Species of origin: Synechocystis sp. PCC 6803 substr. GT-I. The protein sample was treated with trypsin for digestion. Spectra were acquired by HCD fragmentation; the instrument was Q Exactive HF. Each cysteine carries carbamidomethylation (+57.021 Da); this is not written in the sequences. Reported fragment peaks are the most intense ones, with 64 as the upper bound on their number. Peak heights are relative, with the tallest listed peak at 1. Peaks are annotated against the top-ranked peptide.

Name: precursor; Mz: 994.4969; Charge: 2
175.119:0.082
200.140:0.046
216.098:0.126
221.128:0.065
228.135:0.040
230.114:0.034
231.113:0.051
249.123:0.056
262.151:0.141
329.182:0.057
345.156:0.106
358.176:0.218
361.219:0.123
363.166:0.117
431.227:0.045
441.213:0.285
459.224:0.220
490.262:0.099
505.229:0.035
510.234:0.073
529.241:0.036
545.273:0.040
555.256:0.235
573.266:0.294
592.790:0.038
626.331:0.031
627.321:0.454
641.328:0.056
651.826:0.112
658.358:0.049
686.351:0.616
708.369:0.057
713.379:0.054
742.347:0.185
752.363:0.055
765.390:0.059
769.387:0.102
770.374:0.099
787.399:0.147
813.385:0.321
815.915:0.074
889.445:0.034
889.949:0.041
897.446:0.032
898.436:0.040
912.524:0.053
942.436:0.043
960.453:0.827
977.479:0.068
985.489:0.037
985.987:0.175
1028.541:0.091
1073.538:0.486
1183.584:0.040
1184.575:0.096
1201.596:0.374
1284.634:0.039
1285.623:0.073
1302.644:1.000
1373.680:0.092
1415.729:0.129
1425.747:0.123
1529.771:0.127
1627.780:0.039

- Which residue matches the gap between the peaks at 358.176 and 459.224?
  The gap equals 101.048 and corresponds to threonine (T), which has a residue mass of 101.048.

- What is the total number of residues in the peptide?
  Number of residues: 17.

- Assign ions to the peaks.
  175.119  y1
262.151  y2
361.219  y3
490.262  y4
627.321  y5
742.347  y6
813.385  y7
960.453  y8
1073.538  y9
1201.596  y10
1302.644  y11
651.826  y11++
1415.729  y12
708.369  y12++
1529.771  y13
765.390  y13++
815.915  y14++
889.445  y15++
358.176  b3
459.224  b4
573.266  b5
686.351  b6
787.399  b7
1028.541  b9
1627.780  b14
942.436  y8-H2O
1183.584  y10-H2O
1184.575  y10-NH3
592.790  y10-NH3++
1284.634  y11-H2O
1285.623  y11-NH3
441.213  b4-H2O
555.256  b5-H2O
769.387  b7-H2O
770.374  b7-NH3
897.446  b8-H2O
898.436  b8-NH3
431.227  a4
545.273  a5
658.358  a6
985.489  parent-H2O++
985.987  parent-NH3++
200.140  NI-CO internal
216.098  TN internal
221.128  FT-CO internal
228.135  NI internal
230.114  TQ internal
231.113  FT-H2O internal
249.123  FT internal
329.182  TNI internal
345.156  FTN-H2O internal
363.166  FTN internal
889.949  y15++ M+1

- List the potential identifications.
  1) (pyro)-QVFTNITQIFADHEVSR	99%

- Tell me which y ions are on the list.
  y1, y2, y3, y4, y5, y6, y7, y8, y9, y10, y11, y12, y13, y14 and y15.

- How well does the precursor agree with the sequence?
  The mass error is -0.3 ppm, as the calculated m/z is 994.4972.

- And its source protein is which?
  Slr0907 protein (slr0907, Q55374), residues 462 to 478.